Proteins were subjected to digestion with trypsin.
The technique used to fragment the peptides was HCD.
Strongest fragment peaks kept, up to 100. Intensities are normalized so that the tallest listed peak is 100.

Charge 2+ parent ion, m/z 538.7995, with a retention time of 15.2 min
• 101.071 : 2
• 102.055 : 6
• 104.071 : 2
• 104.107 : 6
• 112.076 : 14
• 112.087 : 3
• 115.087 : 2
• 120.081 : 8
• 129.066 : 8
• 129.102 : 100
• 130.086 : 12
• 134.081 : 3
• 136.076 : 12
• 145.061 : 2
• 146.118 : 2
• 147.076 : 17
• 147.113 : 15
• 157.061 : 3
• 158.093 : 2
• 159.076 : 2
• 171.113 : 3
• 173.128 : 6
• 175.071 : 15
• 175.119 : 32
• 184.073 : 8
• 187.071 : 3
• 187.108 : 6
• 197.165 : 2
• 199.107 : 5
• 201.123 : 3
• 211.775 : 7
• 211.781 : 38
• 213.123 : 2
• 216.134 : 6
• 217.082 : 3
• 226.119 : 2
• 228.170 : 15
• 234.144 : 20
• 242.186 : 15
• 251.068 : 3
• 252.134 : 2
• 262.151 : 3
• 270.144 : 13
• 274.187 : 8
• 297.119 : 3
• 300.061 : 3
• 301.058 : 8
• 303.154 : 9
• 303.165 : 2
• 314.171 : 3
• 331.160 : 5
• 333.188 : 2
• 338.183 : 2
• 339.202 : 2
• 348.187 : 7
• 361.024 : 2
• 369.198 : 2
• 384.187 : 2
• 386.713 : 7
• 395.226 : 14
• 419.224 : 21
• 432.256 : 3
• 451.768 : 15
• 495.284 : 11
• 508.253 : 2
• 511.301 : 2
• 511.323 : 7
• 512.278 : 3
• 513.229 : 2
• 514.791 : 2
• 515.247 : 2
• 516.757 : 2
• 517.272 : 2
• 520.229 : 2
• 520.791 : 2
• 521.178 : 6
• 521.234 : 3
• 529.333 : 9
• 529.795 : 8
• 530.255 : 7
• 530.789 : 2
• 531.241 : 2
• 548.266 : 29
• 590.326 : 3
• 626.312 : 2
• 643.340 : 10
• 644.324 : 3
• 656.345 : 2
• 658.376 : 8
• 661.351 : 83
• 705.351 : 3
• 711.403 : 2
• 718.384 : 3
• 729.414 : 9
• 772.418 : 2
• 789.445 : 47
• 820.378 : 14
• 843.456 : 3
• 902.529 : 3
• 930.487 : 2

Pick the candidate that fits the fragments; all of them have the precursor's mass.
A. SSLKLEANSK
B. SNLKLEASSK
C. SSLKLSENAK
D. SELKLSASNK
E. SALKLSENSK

The peptide is SSLKLEANSK (A). Matches among the b and y ions: 17 for A, 5 for B, 11 for C, 8 for D and 8 for E.

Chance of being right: 0.99
Fragment annotation:
102.055 immonium E
129.102 y(1)-H2O
130.086 y(1)-NH3
147.076 a(2)
147.113 y(1)
157.061 b(2)-H2O
173.128 internal SL-CO
175.071 b(2)
201.123 internal SL
216.134 y(2)-H2O
234.144 y(2)
242.186 internal LK
270.144 b(3)-H2O
314.171 internal LEA
331.160 y(3)-NH3
348.187 y(3)
386.713 y(7)-NH3++
395.226 y(7)++
419.224 y(4)
451.768 y(8)++
495.284 y(9)++
511.323 b(5)-H2O
529.333 b(5)
529.795 precursor-H2O++
530.255 y(5)-H2O
531.241 y(5)-NH3
548.266 y(5)
643.340 y(6)-H2O
644.324 y(6)-NH3
658.376 b(6)
661.351 y(6)
711.403 b(7)-H2O
729.414 b(7)
772.418 y(7)-NH3
789.445 y(7)
843.456 b(8)
902.529 y(8)
930.487 b(9)